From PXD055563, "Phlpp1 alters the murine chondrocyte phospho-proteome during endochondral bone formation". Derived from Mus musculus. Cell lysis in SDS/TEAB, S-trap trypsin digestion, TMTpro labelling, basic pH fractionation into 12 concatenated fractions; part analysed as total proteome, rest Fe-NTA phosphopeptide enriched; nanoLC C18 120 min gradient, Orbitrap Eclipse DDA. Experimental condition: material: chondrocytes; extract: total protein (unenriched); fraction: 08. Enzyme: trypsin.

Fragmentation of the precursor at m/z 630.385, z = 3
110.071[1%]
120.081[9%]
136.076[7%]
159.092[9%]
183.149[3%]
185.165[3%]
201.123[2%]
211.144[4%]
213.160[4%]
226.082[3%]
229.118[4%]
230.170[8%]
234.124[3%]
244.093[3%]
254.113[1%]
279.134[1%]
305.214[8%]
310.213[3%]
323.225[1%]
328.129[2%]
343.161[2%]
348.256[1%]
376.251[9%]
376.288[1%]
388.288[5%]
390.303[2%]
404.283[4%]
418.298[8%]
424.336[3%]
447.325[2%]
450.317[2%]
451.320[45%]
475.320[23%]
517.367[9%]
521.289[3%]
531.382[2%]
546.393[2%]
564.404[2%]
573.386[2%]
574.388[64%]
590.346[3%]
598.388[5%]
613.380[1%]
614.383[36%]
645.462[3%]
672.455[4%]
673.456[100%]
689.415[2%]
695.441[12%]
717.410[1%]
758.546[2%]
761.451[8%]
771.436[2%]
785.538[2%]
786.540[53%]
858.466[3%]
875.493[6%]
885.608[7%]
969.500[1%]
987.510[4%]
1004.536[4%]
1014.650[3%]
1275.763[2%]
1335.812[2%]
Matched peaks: imm(F) 120.081, imm(Y) 136.076, internal VL-CO 185.165, internal VE-CO 201.123, internal VL 213.160, internal EN-H2O 226.082, internal VE 229.118, internal EN 244.093, cleaved tag 305.214, internal VEN 343.161, a1 348.256, b1 376.251, a2 447.325, y1 451.320, b2 475.320, a3 546.393, b3 574.388, y2 614.383, a4 645.462, b4 673.456, a5 758.546, y3 761.451, b5 786.540, y4-NH3 858.466, y4 875.493, b6 885.608, y5-NH3 987.510, y5 1004.536, b7 1014.650, b9 1275.763
Assignment: (tmtpro)-AVVVLVENFYK(tmtpro)
ID confidence: 0.99
Modified residues: a TMTpro tag on the N-terminus and a TMTpro tag on K11
Formula: C78[13C]14H147N15[15N]4O22
Monoisotopic mass: 1888.1319 Da
Explained intensity: 79%
Backbone bonds with an ion: 10 of 10
Source protein: Protein S100-A16 (S100a16, Q9D708)
Observed mass: 1888.133 Da
Stretches of unproven order: none